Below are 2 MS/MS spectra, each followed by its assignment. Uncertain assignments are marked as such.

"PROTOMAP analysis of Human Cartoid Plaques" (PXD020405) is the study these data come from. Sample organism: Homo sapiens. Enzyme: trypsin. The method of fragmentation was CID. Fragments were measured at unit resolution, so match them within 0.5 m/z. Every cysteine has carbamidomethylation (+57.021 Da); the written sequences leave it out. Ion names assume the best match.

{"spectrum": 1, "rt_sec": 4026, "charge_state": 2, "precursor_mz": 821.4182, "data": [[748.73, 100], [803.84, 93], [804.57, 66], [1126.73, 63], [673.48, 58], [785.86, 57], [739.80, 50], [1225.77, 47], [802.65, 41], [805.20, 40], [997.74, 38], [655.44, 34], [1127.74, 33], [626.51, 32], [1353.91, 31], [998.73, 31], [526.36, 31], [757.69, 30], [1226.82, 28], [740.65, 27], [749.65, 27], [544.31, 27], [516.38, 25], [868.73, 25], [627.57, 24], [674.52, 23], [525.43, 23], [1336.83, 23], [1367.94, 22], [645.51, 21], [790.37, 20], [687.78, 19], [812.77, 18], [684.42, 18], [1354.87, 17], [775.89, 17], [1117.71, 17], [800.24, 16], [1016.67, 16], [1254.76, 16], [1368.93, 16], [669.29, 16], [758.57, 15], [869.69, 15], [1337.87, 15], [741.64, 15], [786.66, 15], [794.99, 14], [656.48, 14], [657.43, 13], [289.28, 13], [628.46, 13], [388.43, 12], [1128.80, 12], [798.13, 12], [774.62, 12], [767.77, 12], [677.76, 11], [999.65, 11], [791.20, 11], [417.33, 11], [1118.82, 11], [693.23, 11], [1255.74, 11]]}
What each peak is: 748.73 [b(12)^2] | 1126.73 [y(9)] | 739.80 [y(6)] | 1225.77 [y(10)] | 997.74 [y(8)] | 1127.74 [y(9)+i] | 626.51 [y(5)] | 1353.91 [y(11)] | 1226.82 [y(10)+i] | 740.65 [y(6)+i] | 516.38 [b(4)] | 868.73 [y(7)] | 525.43 [y(4)] | 1336.83 [y(11)-17] | 1367.94 [b(11)] | 645.51 [b(5)] | 812.77 [precursor-18^2] | 1354.87 [y(11)+i] | 1117.71 [b(9)] | 1016.67 [b(8)] | 1254.76 [b(10)] | 1368.93 [b(11)+i] | 869.69 [y(7)+i] | 1337.87 [y(11)-17+i] | 289.28 [b(2)] | 388.43 [y(3)] | 774.62 [b(6)] | 677.76 [y(11)^2] | 417.33 [b(3)] | 1118.82 [b(9)+i] | 1255.74 [b(10)+i]
Rank 1: CKQVEEELTHLQK
Estimated confidence: near certain
Lower-ranked matches: nothing close
Precursor mass error: +1.6 ppm
Bond coverage: 11 of 12

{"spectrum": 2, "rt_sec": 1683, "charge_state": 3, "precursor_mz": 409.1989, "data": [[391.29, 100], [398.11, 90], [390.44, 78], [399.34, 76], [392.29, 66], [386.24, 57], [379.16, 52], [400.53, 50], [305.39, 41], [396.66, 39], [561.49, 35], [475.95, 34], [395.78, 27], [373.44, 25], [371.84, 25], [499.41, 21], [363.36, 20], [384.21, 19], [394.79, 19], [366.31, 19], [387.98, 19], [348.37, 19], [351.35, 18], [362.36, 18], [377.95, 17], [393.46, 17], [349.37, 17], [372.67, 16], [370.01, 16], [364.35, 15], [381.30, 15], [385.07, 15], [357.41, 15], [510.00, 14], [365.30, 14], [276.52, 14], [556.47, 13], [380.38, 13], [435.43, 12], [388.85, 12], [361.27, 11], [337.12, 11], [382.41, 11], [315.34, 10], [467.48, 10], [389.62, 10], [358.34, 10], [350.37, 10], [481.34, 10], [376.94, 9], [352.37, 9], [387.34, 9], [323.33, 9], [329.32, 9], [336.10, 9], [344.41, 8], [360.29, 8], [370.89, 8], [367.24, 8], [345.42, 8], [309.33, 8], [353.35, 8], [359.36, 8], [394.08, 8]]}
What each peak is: none
Rank 1: not identified